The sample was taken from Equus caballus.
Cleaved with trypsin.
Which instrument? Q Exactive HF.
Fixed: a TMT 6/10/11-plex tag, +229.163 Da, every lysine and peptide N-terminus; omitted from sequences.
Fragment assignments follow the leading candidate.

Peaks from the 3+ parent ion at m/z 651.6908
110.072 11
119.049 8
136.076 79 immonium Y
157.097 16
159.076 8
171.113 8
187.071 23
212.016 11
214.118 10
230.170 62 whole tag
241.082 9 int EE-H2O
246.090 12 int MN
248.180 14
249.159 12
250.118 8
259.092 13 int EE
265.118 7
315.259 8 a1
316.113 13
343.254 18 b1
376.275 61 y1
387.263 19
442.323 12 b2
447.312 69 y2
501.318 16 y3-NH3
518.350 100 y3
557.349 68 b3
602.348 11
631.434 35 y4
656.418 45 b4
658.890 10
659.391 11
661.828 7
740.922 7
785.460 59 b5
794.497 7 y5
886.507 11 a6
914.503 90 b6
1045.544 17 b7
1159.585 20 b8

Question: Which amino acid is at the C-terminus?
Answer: Lysine, written K.

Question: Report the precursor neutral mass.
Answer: 1952.051 Da, the result of (m/z minus 1.00728) times 3.

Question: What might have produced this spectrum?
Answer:
1. LVDVEEMNYLAAK	99%

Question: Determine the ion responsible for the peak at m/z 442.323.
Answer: The identity of the m/z 442.323 peak is b2: the first 2 residues (LV), charge 1+.

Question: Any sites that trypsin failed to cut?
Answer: Zero missed sites.

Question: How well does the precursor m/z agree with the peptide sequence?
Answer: Calculated m/z 651.6971 implies an error of -9.7 ppm.

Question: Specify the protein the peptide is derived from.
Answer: Long-chain-fatty-acid--CoA ligase (ACSL1, A0A9L0S9A9), residues 533 to 545.